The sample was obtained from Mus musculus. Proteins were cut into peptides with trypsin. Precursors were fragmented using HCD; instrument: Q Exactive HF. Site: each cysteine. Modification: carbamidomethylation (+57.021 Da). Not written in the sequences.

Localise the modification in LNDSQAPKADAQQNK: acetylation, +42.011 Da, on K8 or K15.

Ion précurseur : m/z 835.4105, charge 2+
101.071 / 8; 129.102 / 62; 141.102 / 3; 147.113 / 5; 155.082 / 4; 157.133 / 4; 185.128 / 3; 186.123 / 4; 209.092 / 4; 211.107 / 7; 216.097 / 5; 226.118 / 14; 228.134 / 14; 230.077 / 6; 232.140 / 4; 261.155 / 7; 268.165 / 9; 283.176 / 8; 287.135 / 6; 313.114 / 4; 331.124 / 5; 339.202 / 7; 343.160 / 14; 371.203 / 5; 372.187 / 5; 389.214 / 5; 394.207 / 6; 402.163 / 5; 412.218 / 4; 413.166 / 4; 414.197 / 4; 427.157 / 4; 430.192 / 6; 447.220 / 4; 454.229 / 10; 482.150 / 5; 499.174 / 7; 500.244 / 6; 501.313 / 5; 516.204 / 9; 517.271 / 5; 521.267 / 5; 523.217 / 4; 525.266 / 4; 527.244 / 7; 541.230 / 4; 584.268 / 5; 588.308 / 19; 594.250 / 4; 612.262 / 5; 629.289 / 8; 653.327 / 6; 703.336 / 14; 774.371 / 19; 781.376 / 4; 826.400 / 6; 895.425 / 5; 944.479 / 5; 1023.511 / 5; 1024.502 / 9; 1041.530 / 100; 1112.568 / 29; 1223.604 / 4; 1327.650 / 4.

There is a fit between y(5)+ at 588.308, y(6)+ at 703.336 and y(7)+ at 774.371 and K8, and none between y(5)+ at 588.308, y(6)+ at 703.336 and y(7)+ at 774.371 and K15. Result: site K8, LNDSQAPK(ac)ADAQQNK.

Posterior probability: 0.90
Matched peaks: 147.113 -> y(1)+ | 261.155 -> y(2)+ | 389.214 -> y(3)+ | 517.271 -> y(4)+ | 588.308 -> y(5)+ | 703.336 -> y(6)+ | 774.371 -> y(7)+ | 944.479 -> y(8)+ | 1041.530 -> y(9)+ | 521.267 -> y(9)++ | 1112.568 -> y(10)+ | 1327.650 -> y(12)+ | 228.134 -> b(2)+ | 343.160 -> b(3)+ | 430.192 -> b(4)+ | 629.289 -> b(6)+ | 129.102 -> y(1)-H2O+ | 371.203 -> y(3)-H2O+ | 372.187 -> y(3)-NH3+ | 500.244 -> y(4)-NH3+ | 1023.511 -> y(9)-H2O+ | 1024.502 -> y(9)-NH3+ | 1223.604 -> y(11)-NH3+ | 211.107 -> b(2)-NH3+ | 413.166 -> b(4)-NH3+ | 541.230 -> b(5)-NH3+ | 612.262 -> b(6)-NH3+ | 826.400 -> precursor-H2O++ | 216.097 -> int. SQ | 230.077 -> int. ND | 268.165 -> int. PK(ac) | 287.135 -> int. SQA | 313.114 -> int. DSQ-H2O | 331.124 -> int. DSQ | 339.202 -> int. APK(ac) | 402.163 -> int. DSQA | 454.229 -> int. PK(ac)AD | 525.266 -> int. PK(ac)ADA | 653.327 -> int. PK(ac)ADAQ | 101.071 -> Imm-Q